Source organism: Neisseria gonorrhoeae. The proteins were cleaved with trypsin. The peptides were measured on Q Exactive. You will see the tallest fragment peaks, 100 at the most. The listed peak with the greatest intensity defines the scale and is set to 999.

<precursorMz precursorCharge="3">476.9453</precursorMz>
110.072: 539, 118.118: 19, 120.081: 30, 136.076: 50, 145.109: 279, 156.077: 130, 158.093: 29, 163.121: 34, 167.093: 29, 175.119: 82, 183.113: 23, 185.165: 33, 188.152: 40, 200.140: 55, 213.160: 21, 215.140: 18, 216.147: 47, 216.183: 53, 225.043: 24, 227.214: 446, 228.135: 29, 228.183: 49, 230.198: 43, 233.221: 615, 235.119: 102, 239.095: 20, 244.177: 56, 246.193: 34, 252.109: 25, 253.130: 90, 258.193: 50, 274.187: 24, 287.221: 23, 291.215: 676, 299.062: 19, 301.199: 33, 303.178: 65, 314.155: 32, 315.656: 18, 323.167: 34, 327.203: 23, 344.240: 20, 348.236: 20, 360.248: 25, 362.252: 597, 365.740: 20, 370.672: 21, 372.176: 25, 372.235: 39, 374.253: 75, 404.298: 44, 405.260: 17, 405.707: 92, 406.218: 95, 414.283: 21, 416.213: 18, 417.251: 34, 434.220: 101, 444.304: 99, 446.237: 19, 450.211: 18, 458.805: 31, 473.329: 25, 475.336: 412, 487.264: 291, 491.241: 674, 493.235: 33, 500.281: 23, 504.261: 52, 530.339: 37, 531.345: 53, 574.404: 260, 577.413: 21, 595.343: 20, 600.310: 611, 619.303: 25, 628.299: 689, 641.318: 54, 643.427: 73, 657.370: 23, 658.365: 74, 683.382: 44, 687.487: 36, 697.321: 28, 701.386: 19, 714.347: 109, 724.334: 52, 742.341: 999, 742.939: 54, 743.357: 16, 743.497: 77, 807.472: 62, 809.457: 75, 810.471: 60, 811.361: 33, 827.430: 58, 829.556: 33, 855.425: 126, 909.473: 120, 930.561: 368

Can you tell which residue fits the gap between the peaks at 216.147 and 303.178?
The distance between the peaks is 87.031, which fits the residue mass of serine (S), 87.032.

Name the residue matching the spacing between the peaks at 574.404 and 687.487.
The gap equals 113.083 and corresponds to leucine or isoleucine (L/I), which has a residue mass of 113.084.

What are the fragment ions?
110.072 (immonium H); 145.109 (intact tag); 185.165 (int(LV-CO)); 188.152 (a1); 200.140 (int(NL-CO)); 213.160 (int(LV)); 216.147 (b1); 228.135 (int(NL)); 252.109 (int(HN)); 274.187 (y1-NH3); 291.215 (y1); 303.178 (b2); 327.203 (int(NLV)); 344.240 (y2-H2O); 362.252 (y2); 416.213 (b3-H2O); 434.220 (b3); 475.336 (y3); 491.241 (b4); 574.404 (y4); 628.299 (b5); 687.487 (y5); 714.347 (a6); 724.334 (b6-H2O); 742.341 (b6); 827.430 (a7); 855.425 (b7)

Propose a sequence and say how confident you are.
(itraq4)-ASMGHNLVIAK(itraq4), very strong, 99%

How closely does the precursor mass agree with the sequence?
From the calculated m/z, 476.9460, an error of -1.5 ppm follows.

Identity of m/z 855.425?
The signal at m/z 855.425 corresponds to b7, namely the first 7 residues (ASMGHNL), charge 1+.

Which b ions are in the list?
b1, b2, b3, b4, b5, b6 and b7.